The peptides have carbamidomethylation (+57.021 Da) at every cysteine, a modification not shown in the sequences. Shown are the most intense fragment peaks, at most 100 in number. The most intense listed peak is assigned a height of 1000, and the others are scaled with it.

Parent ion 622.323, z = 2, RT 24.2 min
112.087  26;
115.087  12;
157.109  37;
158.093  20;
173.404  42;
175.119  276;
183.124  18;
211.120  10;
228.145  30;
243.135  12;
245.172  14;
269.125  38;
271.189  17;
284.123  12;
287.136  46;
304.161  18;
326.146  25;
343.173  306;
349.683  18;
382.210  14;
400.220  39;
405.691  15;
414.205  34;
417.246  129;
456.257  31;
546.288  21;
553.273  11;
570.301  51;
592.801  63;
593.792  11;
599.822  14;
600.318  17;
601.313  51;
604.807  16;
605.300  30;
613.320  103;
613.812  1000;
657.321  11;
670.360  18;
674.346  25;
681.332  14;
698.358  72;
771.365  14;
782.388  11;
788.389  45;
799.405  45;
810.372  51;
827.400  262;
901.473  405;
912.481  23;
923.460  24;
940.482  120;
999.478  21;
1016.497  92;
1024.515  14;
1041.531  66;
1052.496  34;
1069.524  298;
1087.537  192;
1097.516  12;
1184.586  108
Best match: RADLNQELER 99%
Elemental formula: C50H86N18O19; Calculated mass: 1242.6317 Da; Matched intensity: 88%; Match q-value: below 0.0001; Source protein: Uncharacterized protein (FEAC_09580, A0A0D8FVX7); Organism: Ferrimicrobium acidiphilum; Order not shown by the fragments: none
Interpreted peaks:
prec-17^2	613.812
y7	901.473
b3	343.173
b9	1069.524
y1	175.119
b7	827.400
y9	1087.537
y3	417.246
b8	940.482
prec-18^2	613.320
y8	1016.497
b6	698.358
a9	1041.531
b5	570.301
b7-17	810.372
y2-17	287.136
a7	799.405
y6	788.389
y3-17	400.220
y1-18	157.109
b9-17	1052.496
b7^2	414.205
b4	456.257
b2	228.145
imm. R-17	112.087
b3-17	326.146
y5	674.346
b8-17	923.460
y4	546.288
y8-17	999.478
y1-17	158.093
y2	304.161
a6	670.360
b6^2	349.683
b7-17^2	405.691
y6-17	771.365
b6-17	681.332
int EL	243.135
y5-17	657.321
b5-17	553.273
b2-17	211.120

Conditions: The analysed material came from Ferrimicrobium acidiphilum DSM 19497. Recorded for this sample: strain: DSM 19497; material: cells. Peptides were generated by digestion with trypsin. Which instrument and fragmentation? Orbitrap Fusion and HCD.